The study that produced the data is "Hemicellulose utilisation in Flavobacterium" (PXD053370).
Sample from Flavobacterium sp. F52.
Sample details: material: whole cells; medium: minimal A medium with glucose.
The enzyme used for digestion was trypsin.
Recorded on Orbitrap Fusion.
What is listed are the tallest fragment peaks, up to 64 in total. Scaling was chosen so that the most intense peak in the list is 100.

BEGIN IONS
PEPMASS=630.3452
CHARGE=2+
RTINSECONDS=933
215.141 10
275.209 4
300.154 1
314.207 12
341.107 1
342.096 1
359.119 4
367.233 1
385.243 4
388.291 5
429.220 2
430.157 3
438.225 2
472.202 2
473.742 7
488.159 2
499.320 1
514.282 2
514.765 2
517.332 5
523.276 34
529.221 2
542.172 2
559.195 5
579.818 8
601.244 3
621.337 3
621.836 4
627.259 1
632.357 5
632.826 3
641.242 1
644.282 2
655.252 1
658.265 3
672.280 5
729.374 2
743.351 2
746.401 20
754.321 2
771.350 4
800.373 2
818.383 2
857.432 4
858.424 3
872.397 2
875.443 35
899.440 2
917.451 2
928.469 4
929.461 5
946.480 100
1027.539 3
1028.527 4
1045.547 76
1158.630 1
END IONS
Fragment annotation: 215.141 is b2 | 275.209 is y2 | 300.154 is internal VAE | 314.207 is b3 | 341.107 is internal END-H2O | 359.119 is internal END | 367.233 is b4-H2O | 385.243 is b4 | 388.291 is y3 | 429.220 is y7-H2O^2 | 430.157 is internal AEND | 438.225 is y7^2 | 472.202 is internal NDEL | 473.742 is y8^2 | 488.159 is internal ENDE | 499.320 is y4-H2O | 514.282 is b5 | 514.765 is y9-NH3^2 | 517.332 is y4 | 523.276 is y9^2 | 579.818 is y10^2 | 621.337 is precursor-H2O^2 | 621.836 is precursor-NH3^2 | 632.357 is y5 | 729.374 is y6-NH3 | 743.351 is b7 | 746.401 is y6 | 857.432 is y7-H2O | 858.424 is y7-NH3 | 872.397 is b8 | 875.443 is y7 | 928.469 is y8-H2O | 929.461 is y8-NH3 | 946.480 is y8 | 1027.539 is y9-H2O | 1028.527 is y9-NH3 | 1045.547 is y9 | 1158.630 is y10
Assignment: TLVAENDELKK
Conf.: near certain
Also possible: none found
Mods: none; Theoretical neutral mass: 1258.6769 Da; Neutral mass: 1258.676 Da; Order not shown by the fragments: none